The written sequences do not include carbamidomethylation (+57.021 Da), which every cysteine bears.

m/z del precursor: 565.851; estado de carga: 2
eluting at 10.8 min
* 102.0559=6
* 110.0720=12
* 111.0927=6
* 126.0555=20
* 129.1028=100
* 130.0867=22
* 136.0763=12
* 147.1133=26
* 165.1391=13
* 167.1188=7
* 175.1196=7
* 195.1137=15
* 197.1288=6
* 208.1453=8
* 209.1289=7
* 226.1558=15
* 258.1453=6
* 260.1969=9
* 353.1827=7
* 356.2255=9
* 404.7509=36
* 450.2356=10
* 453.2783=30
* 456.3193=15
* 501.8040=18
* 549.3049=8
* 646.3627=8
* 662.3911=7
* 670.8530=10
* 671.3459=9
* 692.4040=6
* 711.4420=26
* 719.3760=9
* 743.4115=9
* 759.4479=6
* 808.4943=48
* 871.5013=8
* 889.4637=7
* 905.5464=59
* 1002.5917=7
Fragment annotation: 129.1028 = y1-H2O, 130.0867 = y1-NH3, 147.1133 = y1, 167.1188 = internal PP-CO, 195.1137 = internal PP, 197.1288 = internal PV, 208.1453 = b2-H2O, 209.1289 = b2-NH3, 226.1558 = b2, 260.1969 = y2, 353.1827 = internal PPSA, 356.2255 = y7 2+, 404.7509 = y8 2+, 450.2356 = internal PPPSA, 453.2783 = y9 2+, 456.3193 = y4, 501.8040 = y10 2+, 549.3049 = internal PPSAPV, 711.4420 = y7, 808.4943 = y8, 871.5013 = b9, 905.5464 = y9, 1002.5917 = y10
Putative peptide: KPPPPSAPVIK (99%)
PTMs: none
Chemical formula: C54H91N13O13
Monoisotopic mass: 1129.6859 Da
Protein: SH3 domain-containing kinase-binding protein 1 (SH3KBP1, Q96B97)
Position in protein: 339-349
Protein's organism: Homo sapiens
Order not fixed by the main ion series: P5-A7, P8-V9

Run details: The specimen is from Homo sapiens. Sample conditions: strain: SW480; material: colon carcinoma cells; treatment: KP1537; extract: cytoplasmic fraction; method: shotgun LC-MS/MS, Q Exactive. Enzymatic digestion was performed using trypsin. Fragmentation = HCD.